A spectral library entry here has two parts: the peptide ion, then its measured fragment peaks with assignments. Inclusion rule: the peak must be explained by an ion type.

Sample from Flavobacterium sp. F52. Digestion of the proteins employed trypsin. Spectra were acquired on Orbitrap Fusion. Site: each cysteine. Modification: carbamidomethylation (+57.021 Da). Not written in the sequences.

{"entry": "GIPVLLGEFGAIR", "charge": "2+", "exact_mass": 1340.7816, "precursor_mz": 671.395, "peak_list": [[268.168,1,"b3"],[284.197,1,"LLG internal"],[310.212,25,"IPV internal"],[339.239,3,"a4"],[359.242,2,"y3"],[367.235,7,"b4"],[416.259,7,"y4"],[423.295,6,"IPVL internal"],[452.324,1,"a5"],[480.317,15,"b5"],[537.817,1,"y10 2+"],[563.328,11,"y5"],[565.406,1,"a6"],[577.332,1,"y11-H2O 2+"],[586.342,39,"y11 2+"],[593.396,6,"b6"],[692.372,13,"y6"],[731.384,2,"y7-H2O"],[732.368,1,"y7-NH3"],[749.390,100,"y7"],[862.474,59,"y8"],[975.561,56,"y9"],[1074.626,5,"y10"],[1171.686,9,"y11"]]}
P(correct): 99%